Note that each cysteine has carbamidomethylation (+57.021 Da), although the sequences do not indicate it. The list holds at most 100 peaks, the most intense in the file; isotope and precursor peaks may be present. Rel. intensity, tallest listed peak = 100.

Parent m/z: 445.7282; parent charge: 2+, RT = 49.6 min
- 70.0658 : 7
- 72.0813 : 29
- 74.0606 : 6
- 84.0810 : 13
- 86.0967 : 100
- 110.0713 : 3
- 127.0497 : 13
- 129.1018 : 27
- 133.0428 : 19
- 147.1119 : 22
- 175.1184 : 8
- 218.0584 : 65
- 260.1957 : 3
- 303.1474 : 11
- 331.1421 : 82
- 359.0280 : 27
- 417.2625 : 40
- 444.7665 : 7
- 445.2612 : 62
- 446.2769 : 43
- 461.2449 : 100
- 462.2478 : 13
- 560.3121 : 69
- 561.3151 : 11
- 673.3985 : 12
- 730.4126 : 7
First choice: CGLVGAASR [high, 99%]
Calculated mass: 889.4440 Da; Precursor mass error: -2.4 ppm; Intensity explained: 66%; Neutral mass: 889.442 Da
Ion assignments: 72.0813: imm(V), 86.0967: imm(L/I), 133.0428: a1, 175.1184: y1, 218.0584: b2, 303.1474: a3, 331.1421: b3, 461.2449: y5, 462.2478: y5 isotope, 560.3121: y6, 561.3151: y6 isotope, 673.3985: y7, 730.4126: y8

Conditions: The sample comes from Pseudomonas putida KT2440. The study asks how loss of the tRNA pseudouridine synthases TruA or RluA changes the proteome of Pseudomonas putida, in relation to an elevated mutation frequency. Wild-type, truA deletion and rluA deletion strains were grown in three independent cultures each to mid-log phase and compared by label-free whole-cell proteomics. Conditions of this sample: strain: PaW85 (KT2440 isogenic); material: whole cells; genotype: rluA deletion; medium: M9 glucose + casamino acids; time: mid-log phase. Digestion of the proteins employed trypsin. The mass spectrometer used for acquisition was LTQ Orbitrap XL.